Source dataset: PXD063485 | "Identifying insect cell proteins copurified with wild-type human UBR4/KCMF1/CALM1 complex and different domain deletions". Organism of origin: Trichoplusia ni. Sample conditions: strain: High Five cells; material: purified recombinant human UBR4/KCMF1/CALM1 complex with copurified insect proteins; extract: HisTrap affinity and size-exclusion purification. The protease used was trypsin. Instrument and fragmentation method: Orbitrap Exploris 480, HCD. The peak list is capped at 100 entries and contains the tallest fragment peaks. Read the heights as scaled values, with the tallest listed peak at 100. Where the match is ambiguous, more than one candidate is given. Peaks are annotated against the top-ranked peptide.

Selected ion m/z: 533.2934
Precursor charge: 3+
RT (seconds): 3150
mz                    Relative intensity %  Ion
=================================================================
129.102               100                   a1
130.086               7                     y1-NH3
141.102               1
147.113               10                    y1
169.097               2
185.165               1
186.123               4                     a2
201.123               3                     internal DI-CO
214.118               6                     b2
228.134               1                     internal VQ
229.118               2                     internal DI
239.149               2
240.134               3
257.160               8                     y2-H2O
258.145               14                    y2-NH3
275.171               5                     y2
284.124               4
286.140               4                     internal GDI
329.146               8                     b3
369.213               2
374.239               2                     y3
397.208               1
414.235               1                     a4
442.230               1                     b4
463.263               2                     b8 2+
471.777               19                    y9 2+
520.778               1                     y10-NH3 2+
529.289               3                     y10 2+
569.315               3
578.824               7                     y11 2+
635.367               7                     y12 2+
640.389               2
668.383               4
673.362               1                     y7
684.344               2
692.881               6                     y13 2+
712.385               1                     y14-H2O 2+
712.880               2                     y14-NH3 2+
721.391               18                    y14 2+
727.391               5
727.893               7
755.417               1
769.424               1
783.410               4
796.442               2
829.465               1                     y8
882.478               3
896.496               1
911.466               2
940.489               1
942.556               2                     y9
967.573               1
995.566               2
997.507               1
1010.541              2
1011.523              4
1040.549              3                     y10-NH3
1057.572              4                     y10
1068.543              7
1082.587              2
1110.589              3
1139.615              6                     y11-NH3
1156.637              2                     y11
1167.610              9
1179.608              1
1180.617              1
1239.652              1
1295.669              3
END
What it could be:
1. [Carbamidomethyl]-VGDIVDIRGNGAVQK	85%
Modified residues: carbamidomethylation on the N-terminus; Theoretical neutral mass: 1596.8584 Da; Precursor mass error: +0.0 ppm; Bonds covered: 11 of 14; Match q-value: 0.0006; Source protein: Large ribosomal subunit protein eL21 (LOC113508567, A0A7E5X4C0); Residues: 36-50; Organism: Trichoplusia ni; Observed mass: 1596.858 Da; Order taken from the database: G9-A12